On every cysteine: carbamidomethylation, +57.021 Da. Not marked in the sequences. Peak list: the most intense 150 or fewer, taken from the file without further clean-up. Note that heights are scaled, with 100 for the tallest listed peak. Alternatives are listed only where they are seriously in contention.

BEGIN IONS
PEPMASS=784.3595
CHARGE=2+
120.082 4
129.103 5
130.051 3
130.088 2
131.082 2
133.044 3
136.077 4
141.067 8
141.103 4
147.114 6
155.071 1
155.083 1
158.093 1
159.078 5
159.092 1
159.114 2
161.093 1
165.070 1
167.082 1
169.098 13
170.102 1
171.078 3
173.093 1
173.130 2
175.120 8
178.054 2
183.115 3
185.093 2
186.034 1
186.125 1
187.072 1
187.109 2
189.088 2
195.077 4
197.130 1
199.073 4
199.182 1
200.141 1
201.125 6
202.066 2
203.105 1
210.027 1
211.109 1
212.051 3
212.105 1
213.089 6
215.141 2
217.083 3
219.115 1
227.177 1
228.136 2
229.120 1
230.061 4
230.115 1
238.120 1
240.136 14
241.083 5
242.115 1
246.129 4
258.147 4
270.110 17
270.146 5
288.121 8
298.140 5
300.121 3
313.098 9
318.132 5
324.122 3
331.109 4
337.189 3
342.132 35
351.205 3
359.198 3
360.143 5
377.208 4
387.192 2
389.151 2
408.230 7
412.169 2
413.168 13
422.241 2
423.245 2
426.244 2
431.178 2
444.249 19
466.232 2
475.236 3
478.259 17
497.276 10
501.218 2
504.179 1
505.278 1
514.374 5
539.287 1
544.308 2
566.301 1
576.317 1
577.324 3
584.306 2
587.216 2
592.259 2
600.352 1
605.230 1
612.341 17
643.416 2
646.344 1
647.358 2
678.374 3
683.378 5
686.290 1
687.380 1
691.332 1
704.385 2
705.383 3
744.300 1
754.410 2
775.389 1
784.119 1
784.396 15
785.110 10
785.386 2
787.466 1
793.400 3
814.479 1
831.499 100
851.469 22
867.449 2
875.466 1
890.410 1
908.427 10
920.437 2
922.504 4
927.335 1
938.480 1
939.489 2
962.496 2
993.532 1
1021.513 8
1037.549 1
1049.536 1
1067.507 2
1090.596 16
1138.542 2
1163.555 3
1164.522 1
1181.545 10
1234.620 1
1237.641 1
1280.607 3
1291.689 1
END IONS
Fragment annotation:
147.114: y1 +K
377.208: y3 +TE
478.259: y4 +T
577.324: y5 +V
678.374: y6 +T
793.400: y7 +D
908.427: y8 +D
1021.513: y9 +L
1181.545: y10 +C
1280.607: y11 +V
159.078: b2 +AS
288.121: b3 +E
387.192: b4 +V
129.103: y1-18
130.088: y1-17
258.147: y2-18
359.198: y3-18
775.389: y7-18
890.410: y8-18
1164.522: y10-17
141.067: b2-18
270.110: b3-18
131.082: a2
389.151: internal-EVC
431.178: internal-DDTV
504.179: internal-CLDD
133.044: imm(C(cam))
Possible sequences: {"ASEVCLDDTVTTEK": "99%"}
Modified residues: only the fixed ones
Chemical formula: C63H106N16O28S
Monoisotopic mass: 1566.7083 Da
Share of listed intensity explained: 20%
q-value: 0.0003
Protein match: Nischarin (NISCH, Q9Y2I1)
Species: Homo sapiens
Residues whose order the peaks leave open: A1-S2, T12-E13

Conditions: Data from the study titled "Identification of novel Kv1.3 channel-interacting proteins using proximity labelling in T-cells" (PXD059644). The sample derives from Homo sapiens. Proximity-labelling proteomics to find proteins interacting with the Kv1.3 potassium channel in Jurkat T cells. TurboID was fused to the N or C terminus of Kv1.3, or to a C-terminal fusion lacking the PDZ-binding motif, and stably expressed. Biotinylated proteins (streptavidin pull-down) and whole-cell proteomes were compared with untransduced control cells (n=3 per group). Conditions of this sample: strain: Jurkat clone E6-1; material: cells; medium: RPMI-1640 with 10% FBS. The digestion used trypsin. The instrument used was Q Exactive. Multiply charged fragments may be listed at their singly charged m/z, since the data were charge-deconvoluted.